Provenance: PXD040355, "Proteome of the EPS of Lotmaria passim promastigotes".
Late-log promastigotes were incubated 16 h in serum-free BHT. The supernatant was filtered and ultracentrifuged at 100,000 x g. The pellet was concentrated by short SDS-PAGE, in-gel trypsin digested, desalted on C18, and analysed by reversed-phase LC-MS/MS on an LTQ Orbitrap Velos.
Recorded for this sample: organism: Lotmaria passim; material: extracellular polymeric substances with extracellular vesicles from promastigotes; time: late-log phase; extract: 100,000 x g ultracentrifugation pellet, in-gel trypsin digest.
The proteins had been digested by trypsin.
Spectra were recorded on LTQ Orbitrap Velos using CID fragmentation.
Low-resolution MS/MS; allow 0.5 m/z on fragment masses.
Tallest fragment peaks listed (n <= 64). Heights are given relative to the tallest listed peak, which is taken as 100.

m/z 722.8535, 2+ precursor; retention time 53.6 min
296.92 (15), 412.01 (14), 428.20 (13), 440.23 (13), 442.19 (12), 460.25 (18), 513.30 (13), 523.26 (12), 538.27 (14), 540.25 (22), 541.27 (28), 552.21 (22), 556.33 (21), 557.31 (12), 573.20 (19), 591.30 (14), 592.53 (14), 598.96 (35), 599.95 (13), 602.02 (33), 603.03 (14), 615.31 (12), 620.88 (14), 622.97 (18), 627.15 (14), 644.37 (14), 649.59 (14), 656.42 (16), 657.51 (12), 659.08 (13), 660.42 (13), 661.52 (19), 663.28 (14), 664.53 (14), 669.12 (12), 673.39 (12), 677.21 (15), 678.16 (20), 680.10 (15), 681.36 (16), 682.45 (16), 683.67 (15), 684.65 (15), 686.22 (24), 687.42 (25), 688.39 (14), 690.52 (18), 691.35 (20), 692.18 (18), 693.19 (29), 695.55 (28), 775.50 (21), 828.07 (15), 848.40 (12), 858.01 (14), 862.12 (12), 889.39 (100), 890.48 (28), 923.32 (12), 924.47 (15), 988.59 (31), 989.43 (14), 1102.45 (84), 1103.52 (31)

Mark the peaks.
b5-NH3 440.23 | y4 460.25 | y5-H2O 513.30 | b6-H2O 538.27 | b6 556.33 | y6 660.42 | y13(2+) 687.42 | y7 775.50 | y8 889.39 | y8 iso1 890.48 | y9 988.59 | y9 iso1 989.43 | y10 1102.45 | y10 iso1 1103.52

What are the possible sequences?
ADGVNVNDEAALEK
Certainty: almost certain

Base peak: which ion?
The identity of the m/z 889.39 peak is y8: the last 8 residues (NDEAALEK), charge 1+.